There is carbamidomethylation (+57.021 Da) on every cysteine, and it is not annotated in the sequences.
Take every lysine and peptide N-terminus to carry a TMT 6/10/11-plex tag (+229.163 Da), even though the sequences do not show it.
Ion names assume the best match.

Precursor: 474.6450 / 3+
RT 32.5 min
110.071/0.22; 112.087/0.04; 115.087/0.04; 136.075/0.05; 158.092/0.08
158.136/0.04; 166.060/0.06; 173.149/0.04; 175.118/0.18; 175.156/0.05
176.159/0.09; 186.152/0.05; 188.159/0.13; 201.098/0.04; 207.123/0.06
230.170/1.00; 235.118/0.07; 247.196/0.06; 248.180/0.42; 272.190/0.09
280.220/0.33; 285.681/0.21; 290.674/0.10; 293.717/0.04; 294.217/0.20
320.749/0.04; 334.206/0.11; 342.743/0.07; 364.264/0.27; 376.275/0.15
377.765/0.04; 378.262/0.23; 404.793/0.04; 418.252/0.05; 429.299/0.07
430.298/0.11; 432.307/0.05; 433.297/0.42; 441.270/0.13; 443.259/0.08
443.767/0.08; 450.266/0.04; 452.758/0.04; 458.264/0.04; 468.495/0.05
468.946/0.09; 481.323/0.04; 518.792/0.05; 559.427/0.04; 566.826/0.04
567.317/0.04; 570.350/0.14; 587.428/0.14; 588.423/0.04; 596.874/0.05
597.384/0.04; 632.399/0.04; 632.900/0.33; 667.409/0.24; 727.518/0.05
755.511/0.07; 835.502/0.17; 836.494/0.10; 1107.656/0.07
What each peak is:
376.275  y1
433.297  y2
570.350  y3
285.681  y3^2+
667.409  y4
334.206  y4^2+
835.502  y6
418.252  y6^2+
587.428  b1
294.217  b1^2+
342.743  b2^2+
755.511  b3
378.262  b3^2+
559.427  a1
727.518  a3
110.071  H immonium
230.170  intact tag
Proposed peptide: KPAPHGK [0.99]
Modifications: only the fixed ones; Molecular formula: C57[13C]12H115N14[15N]3O14; Calculated monoisotopic mass: 1420.9123 Da; Precursor error: +0.6 ppm; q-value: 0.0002; Protein match: Complement C2 (C2, Q3SYW2); Protein's organism: Bos taurus; Measured neutral mass: 1420.913 Da; Order taken from the database: none

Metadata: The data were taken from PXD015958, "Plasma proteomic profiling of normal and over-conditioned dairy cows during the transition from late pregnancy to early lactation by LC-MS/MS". The sample was sourced from Bos taurus. Protein cleavage by trypsin. Instrument used: Q Exactive Plus.